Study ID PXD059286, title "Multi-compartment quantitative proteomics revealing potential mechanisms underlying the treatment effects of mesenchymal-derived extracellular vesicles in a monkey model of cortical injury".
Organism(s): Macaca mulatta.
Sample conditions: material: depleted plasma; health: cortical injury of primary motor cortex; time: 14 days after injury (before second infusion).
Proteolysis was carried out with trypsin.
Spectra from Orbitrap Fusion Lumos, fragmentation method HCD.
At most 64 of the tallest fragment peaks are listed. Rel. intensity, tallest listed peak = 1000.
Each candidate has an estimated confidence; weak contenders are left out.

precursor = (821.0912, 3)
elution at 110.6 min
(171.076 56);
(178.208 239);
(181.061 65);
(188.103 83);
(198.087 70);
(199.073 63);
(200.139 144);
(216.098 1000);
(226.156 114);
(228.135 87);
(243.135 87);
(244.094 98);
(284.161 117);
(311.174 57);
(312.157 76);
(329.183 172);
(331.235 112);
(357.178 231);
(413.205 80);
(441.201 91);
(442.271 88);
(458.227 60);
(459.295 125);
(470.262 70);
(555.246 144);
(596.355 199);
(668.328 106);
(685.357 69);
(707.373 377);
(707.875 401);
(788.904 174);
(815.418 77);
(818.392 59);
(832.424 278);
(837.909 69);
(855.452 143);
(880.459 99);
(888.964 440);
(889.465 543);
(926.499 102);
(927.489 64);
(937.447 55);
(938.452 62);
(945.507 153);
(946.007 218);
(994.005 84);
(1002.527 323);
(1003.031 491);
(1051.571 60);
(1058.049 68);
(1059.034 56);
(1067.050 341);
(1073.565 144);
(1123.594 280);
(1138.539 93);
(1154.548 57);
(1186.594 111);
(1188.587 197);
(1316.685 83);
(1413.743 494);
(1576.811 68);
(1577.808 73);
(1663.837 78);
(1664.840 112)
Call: unidentified
Measured neutral mass: 2460.252 Da